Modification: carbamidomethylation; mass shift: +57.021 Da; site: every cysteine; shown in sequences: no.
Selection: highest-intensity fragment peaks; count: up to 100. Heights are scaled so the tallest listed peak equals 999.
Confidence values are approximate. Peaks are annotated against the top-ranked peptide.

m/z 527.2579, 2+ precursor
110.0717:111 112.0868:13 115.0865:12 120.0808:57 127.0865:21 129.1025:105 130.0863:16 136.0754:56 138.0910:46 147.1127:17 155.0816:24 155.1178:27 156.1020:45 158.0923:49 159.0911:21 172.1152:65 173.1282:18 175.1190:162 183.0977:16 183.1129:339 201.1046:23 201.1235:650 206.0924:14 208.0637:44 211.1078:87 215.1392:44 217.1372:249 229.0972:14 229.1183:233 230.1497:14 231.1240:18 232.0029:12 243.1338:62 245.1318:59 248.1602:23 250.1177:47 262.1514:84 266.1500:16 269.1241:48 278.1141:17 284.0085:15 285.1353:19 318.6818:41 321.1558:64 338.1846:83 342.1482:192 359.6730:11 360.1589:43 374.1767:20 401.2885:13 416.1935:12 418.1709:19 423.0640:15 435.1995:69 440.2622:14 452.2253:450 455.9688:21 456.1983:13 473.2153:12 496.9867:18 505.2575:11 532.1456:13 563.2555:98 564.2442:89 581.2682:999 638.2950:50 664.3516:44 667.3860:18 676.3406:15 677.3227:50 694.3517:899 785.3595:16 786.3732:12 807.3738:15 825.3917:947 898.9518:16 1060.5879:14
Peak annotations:
y1 +R: 175.1190
y2 +Y: 338.1846
y3 +N: 452.2253
y4 +E: 581.2682
y5 +L: 694.3517
y6 +M: 825.3917
b2 +EV: 229.1183
b3 +M: 360.1589
y1-NH3: 158.0923
y2-NH3: 321.1558
y3-NH3: 435.1995
y4-H2O: 563.2555
y4-NH3: 564.2442
y5-H2O: 676.3406
y5-NH3: 677.3227
b2-H2O: 211.1078
b3-H2O: 342.1482
a2: 201.1235
LE-CO internal: 215.1392
ML-CO internal: 217.1372
LE internal: 243.1338
ML internal: 245.1318
NY-CO internal: 250.1177
NY internal: 278.1141
MLE internal: 374.1767
immonium R-NH3: 112.0868
immonium Y: 136.0754
Putative IDs:
#1 EVMLENYR, 99%
Calculated mass: 1052.4961 Da | Precursor error: +4.9 ppm | Order not shown by the fragments: E1-V2

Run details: Sample source (organism): Homo sapiens. Protease used: trypsin. Which fragmentation method? HCD.